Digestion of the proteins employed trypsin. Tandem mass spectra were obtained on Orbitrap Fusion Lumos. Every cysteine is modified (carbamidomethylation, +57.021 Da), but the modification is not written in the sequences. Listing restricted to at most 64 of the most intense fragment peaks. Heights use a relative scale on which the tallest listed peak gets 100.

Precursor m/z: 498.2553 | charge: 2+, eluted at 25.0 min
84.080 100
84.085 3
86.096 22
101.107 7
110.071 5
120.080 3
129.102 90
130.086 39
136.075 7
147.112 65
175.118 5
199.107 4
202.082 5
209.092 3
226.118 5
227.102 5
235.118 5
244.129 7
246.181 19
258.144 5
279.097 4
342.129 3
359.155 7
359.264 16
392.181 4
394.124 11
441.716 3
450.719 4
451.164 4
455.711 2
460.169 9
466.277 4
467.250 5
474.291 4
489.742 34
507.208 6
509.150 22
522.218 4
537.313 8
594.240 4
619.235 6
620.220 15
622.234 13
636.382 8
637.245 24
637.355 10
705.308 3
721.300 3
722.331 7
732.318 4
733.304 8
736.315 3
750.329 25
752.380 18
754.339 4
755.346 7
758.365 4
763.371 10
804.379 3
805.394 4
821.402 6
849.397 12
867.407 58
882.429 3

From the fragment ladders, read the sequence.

The precursor's neutral mass is 994.496 Da, given m/z 498.2553 and charge 2+.

y ions, from the C-terminus, starting at water plus a proton (19.018):
y1 147.112: +128.094 = K
y2 246.181: +99.069 = V
y3 359.264: +113.083 = L/I
y4 474.291: +115.027 = D
y5 637.355: +163.064 = Y
y6 752.380: +115.025 = D
y7 867.407: +115.027 = D
From the final y ion to the whole peptide (MH+): 128.10 = K

From the N-terminus, the b series, with one proton (1.007) as its origin:
b2 244.129: +243.122 = maybe D + K, or R + S; order not shown
b3 359.155: +115.026 = D
b4 522.218: +163.063 = Y
b5 637.245: +115.027 = D
b6 750.329: +113.084 = L/I
b7 849.397: +99.068 = V
Mass difference, last b ion to MH+ minus H2O: 128.10 = K

Spectrum assigned to KDDYDLVK (calc. 994.497 Da). Note that the steps do not separate L from I.

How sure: confident
Annotated peaks:
y1	147.112
y2	246.181
y3	359.264
y4	474.291
y5	637.355
y6	752.380
y7	867.407
b2	244.129
b3	359.155
b4	522.218
b5	637.245
b6	750.329
b7	849.397
y1-H2O	129.102
y1-NH3	130.086
b2-H2O	226.118
b2-NH3	227.102
b3-NH3	342.129
b5-H2O	619.235
b5-NH3	620.220
b6-H2O	732.318
b6-NH3	733.304
a1	101.107
a6	722.331
a7	821.402
precursor-NH3++	489.742
DY internal	279.097
YDL internal	392.181
DDY internal	394.124
DYDL internal	507.208
DDYD internal	509.150
K-NH3 immonium	84.080
L/I immonium	86.096
Y immonium	136.075
Another precursor seems to contribute: SQDKDLAVVAYKR, charge 3, m/z 498.27; its peaks: y1 175.118, y3 466.277, y4 537.313, y5 636.382, b7 758.365